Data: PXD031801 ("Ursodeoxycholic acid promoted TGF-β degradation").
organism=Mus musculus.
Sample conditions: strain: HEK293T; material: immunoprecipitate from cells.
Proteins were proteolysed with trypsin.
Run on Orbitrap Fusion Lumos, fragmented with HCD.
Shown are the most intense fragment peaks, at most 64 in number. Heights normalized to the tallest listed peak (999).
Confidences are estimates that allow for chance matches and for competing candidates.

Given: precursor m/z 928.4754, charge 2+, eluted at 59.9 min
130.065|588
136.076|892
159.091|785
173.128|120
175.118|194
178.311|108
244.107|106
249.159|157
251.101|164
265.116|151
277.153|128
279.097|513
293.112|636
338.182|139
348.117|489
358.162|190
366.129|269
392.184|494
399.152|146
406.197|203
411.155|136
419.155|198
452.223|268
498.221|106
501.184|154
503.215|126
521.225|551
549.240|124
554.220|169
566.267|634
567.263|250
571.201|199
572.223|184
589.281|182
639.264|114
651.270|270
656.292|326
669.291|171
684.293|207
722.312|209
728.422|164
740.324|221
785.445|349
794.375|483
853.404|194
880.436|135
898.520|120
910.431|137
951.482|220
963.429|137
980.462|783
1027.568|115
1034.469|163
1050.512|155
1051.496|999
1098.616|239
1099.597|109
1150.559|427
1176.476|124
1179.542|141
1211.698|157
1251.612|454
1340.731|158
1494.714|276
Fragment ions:
728.422	y6
785.445	y7
898.520	y8
1027.568	y9
1098.616	y10
1211.698	y11
1340.731	y12
399.152	b4-H2O
498.221	b5-H2O
Proposed peptide: EADTVELAELGPLLEEK
Estimated confidence: 90%
Other contenders: none
Mods: none; Formula: C81H134N18O31; Precursor error: -5.4 ppm; Explained intensity: 9%; Cleavages seen: 7 of 16; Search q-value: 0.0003; Protein's organism: Mus musculus